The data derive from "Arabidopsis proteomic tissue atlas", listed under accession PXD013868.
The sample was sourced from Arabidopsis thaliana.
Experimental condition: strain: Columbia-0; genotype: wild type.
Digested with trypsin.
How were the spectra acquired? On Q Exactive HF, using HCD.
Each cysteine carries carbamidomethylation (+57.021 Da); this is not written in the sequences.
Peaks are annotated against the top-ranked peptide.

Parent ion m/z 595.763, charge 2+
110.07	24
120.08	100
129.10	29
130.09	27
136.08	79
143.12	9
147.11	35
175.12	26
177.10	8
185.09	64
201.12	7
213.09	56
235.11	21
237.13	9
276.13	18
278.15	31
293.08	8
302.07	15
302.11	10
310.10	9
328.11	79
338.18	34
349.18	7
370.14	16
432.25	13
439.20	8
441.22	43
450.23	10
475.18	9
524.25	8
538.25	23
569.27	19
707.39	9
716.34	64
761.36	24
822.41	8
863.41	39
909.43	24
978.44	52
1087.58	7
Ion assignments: 147.11 -> y1 +K | 278.15 -> y2 +M | 441.22 -> y3 +Y | 569.27 -> y4 +Q | 716.34 -> y5 +F | 863.41 -> y6 +F | 978.44 -> y7 +D | 538.25 -> y8++ +P | 213.09 -> b2 +DP | 328.11 -> b3 +D | 475.18 -> b4 +F | 129.10 -> y1-H2O | 130.09 -> y1-NH3 | 310.10 -> b3-H2O | 185.09 -> a2 | 276.13 -> int FQ | 120.08 -> F immonium | 136.08 -> Y immonium
Top hit: DPDFFQYMK
Probability correct: 0.99
Chemical formula: C56H75N11O16S; Calculated monoisotopic mass: 1189.5114 Da; Intensity explained: 72%; Bonds covered: 8 of 8; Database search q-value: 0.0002; Measured neutral mass: 1189.511 Da; Order not fixed by the main ion series: none